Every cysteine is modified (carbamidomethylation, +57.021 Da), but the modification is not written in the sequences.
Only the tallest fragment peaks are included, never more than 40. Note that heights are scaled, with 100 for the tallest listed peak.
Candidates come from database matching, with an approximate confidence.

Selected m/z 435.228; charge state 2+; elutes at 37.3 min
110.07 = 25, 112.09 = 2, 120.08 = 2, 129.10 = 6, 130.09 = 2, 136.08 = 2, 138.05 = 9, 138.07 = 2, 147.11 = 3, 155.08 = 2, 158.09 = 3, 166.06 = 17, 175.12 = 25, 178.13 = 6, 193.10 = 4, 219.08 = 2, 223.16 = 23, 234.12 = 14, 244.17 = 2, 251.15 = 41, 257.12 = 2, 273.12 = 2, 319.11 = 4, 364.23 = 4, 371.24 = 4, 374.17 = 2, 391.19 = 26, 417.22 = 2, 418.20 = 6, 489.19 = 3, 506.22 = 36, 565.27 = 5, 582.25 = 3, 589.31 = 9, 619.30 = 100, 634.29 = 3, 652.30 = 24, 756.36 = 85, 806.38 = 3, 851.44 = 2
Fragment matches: 110.07 (immonium H), 112.09 (immonium R-NH3), 158.09 (y1-NH3), 175.12 (y1), 223.16 (a2), 251.15 (b2), 273.12 (y2-NH3), 364.23 (b3), 374.17 (y3-NH3), 391.19 (y3), 489.19 (y4-NH3), 506.22 (y4), 619.30 (y5), 756.36 (y6)
Peptide candidates:
  LHIDTDR - 99%
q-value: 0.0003
Order taken from the database: T5-D6

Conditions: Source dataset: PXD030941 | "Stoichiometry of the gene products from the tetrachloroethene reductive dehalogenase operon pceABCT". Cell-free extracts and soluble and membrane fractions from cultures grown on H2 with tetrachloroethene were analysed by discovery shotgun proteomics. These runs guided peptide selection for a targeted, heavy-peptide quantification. Protease: trypsin. The instrument in this experiment was Orbitrap Exploris 480.